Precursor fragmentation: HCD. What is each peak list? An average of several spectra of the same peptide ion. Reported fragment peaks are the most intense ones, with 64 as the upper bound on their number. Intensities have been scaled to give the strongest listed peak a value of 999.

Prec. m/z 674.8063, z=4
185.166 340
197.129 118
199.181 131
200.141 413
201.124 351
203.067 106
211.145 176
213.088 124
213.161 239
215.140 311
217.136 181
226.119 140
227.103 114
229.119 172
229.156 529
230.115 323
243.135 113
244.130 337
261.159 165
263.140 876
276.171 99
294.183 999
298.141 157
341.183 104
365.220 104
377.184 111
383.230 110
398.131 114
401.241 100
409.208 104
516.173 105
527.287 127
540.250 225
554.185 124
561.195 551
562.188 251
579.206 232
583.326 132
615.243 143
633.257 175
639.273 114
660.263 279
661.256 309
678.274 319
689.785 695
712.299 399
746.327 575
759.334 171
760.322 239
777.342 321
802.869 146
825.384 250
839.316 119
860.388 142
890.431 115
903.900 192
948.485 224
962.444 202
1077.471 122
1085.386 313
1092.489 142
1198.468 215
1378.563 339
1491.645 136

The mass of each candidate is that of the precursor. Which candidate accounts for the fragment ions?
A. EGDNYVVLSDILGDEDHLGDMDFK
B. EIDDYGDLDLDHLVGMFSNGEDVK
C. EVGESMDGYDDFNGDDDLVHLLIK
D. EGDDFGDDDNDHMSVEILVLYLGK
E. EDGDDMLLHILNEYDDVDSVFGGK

Select A (EGDNYVVLSDILGDEDHLGDMDFK). The matched b and y ions number 19 for A, 1 for B, 3 for C, 0 for D and 1 for E.

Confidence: confident
Peak labels:
y_2: 294.183
y_3: 409.208
y_4: 540.250
y_6: 712.299
y_7: 825.384
y_8: 962.444
y_9: 1077.471
y_12: 1378.563
y_12++: 689.785
y_13: 1491.645
y_13++: 746.327
y_14++: 802.869
y_15++: 860.388
y_16++: 903.900
b_5: 579.206
b_6: 678.274
b_7: 777.342
b_8: 890.431
b_10: 1092.489
y_2-H2O: 276.171
b_4-H2O: 398.131
b_5-H2O: 561.195
b_6-H2O: 660.263
b_7-H2O: 759.334
b_7-NH3: 760.322
int. VL-CO: 185.166
int. LS: 201.124
int. SD: 203.067
int. VL: 213.161
int. DI: 229.119
int. YV: 263.140
int. NYV: 377.184